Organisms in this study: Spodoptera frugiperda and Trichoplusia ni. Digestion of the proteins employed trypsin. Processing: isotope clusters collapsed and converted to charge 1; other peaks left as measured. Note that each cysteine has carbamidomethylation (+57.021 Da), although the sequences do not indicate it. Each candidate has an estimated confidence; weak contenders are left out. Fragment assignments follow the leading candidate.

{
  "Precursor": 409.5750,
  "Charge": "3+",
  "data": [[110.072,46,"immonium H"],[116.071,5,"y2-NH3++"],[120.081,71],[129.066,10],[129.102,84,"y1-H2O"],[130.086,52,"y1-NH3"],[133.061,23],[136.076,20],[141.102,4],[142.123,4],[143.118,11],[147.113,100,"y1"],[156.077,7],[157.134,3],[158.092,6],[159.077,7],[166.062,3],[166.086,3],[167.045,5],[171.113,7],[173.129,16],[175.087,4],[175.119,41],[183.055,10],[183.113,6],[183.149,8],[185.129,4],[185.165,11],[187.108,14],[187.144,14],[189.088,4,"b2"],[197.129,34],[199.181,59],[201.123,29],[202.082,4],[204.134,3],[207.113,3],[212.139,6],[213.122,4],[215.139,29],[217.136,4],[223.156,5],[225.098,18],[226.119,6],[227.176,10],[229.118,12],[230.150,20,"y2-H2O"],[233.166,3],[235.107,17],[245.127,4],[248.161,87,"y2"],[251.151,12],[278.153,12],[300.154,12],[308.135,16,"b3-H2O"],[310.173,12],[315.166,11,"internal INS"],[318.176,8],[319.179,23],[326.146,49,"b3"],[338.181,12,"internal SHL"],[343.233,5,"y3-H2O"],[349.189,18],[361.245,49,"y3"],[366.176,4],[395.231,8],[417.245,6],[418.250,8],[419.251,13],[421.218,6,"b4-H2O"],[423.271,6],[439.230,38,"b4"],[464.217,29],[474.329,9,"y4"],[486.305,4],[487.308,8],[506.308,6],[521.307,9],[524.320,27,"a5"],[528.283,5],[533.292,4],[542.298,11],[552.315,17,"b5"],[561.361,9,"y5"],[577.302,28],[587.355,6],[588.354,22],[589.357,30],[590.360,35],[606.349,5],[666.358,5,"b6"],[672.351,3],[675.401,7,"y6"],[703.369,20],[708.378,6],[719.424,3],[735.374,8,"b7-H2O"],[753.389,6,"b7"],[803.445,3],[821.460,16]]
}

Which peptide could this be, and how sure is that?
TSHLINSLITK (prob. 0.90); or TSHLLNSIITK (prob. 0.05)
Mass alone cannot separate the I and L versions.

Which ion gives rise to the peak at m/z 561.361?
m/z 561.361 represents y5, namely the last 5 residues (SLITK), charge 1+.